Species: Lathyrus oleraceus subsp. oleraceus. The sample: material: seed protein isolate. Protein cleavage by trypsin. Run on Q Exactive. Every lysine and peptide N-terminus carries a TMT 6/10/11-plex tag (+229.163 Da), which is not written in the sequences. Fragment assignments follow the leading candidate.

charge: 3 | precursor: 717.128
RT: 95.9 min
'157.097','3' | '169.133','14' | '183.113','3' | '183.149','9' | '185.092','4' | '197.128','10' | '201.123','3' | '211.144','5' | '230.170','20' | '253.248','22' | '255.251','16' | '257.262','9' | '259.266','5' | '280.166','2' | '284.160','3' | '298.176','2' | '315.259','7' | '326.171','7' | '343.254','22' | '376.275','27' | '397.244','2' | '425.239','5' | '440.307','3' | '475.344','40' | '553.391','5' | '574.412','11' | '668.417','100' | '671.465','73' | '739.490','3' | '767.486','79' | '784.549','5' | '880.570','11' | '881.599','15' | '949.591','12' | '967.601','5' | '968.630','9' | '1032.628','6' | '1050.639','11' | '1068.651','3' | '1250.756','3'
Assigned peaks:
internal SP-CO: 157.097
internal PV-CO: 169.133
internal IS-H2O: 183.113
internal PL-CO: 183.149
internal SP: 185.092
internal PV: 197.128
internal IS: 201.123
internal PL: 211.144
intact tag: 230.170
internal LSP-H2O: 280.166
internal LSP: 298.176
a1: 315.259
internal PLD: 326.171
b1: 343.254
y1: 376.275
internal PLDV: 425.239
b2: 440.307
y2: 475.344
b3: 553.391
y3: 574.412
b4: 668.417
y4: 671.465
a5: 739.490
b5: 767.486
y5: 784.549
b6: 880.570
y6: 881.599
b7-H2O: 949.591
b7: 967.601
y7: 968.630
b8-H2O: 1050.639
b8: 1068.651
b10-H2O: 1250.756
Candidate: LPLDVISTLSPLPVVK (50%); or LPLDVISTISPLPVVK (50%)
The I/L forms fit the peaks equally well.